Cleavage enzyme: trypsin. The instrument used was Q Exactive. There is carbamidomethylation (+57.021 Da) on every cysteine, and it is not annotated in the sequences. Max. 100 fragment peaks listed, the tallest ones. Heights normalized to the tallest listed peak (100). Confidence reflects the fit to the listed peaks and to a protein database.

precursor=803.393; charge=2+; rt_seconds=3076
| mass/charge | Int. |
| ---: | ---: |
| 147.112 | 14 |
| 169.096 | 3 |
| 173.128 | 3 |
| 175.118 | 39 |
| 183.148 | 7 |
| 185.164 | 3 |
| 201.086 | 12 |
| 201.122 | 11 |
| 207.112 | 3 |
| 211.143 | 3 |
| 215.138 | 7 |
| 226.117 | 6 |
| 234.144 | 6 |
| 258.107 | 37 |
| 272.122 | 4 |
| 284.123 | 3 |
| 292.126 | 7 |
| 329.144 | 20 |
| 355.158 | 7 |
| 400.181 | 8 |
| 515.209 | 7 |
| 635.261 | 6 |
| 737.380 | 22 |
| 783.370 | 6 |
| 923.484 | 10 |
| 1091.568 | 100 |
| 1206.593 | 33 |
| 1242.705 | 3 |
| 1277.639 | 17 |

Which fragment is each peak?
{"y1": 147.112, "internal-PA": 169.096, "internal-AE": 201.086, "y2": 234.144, "b3": 258.107, "internal-AEA": 272.122, "internal-ADP": 284.123, "b4": 329.144, "internal-AADP": 355.158, "b5": 400.181, "b6": 515.209, "y7": 737.380, "y9": 923.484, "y11": 1091.568, "y12": 1206.593, "y13": 1277.639}

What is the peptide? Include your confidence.
GAEAADPASVAFDAVSK, secure, 99%

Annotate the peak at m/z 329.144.
The signal at m/z 329.144 is annotated b4: the first 4 residues (GAEA), charge 1+.

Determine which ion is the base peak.
Ion: y11. m/z: 1091.568. Corresponds to the last 11 residues (PASVAFDAVSK), charge 1+.